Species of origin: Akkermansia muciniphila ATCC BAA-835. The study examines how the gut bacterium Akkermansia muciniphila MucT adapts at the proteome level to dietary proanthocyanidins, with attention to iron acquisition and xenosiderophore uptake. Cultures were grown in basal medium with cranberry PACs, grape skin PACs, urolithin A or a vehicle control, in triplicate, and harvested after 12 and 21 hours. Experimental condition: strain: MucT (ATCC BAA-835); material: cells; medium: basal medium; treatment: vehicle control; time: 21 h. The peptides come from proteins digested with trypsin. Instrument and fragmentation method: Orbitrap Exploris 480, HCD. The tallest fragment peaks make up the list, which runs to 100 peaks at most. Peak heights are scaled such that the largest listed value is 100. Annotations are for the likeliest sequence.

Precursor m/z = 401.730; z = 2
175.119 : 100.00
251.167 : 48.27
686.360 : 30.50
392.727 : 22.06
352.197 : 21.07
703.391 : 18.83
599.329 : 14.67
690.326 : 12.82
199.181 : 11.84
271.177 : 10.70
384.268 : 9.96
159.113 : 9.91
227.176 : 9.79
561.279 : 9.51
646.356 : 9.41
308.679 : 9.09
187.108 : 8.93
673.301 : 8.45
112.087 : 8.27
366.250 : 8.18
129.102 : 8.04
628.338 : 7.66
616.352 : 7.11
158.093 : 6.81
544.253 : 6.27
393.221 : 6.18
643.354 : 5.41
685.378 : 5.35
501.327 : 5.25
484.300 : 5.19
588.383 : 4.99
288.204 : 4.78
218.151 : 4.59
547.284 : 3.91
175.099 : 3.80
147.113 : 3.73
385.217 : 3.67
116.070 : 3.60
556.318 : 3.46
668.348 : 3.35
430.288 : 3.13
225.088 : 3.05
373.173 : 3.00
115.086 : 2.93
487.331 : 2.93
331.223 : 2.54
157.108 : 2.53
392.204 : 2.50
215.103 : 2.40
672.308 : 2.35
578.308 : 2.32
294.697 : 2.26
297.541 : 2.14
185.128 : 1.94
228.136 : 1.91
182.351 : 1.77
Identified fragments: y1 (175.119), y2 (331.223), y3 (430.288), y4 (501.327), y4++ (251.167), y5 (616.352), y5++ (308.679), y6 (703.391), y6++ (352.197), b2 (187.108), b4 (373.173), b6 (628.338), y1-H2O (157.108), y1-NH3 (158.093), y4-NH3 (484.300), y5-NH3 (599.329), y6-H2O (685.378), y6-NH3 (686.360), a2 (159.113), prec-H2O++ (392.727), prec-NH3++ (393.221), Imm-R-NH3 (112.087)
First choice: VSDAVRR
Chance of being right: 0.99
Also possible: none
Molecular formula: C32H59N13O11
Explained intensity: 66%
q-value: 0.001
Species: Akkermansia muciniphila
Precursor neutral mass: 801.445 Da
Termini: one end was not made by the enzyme
Order not fixed by the main ion series: none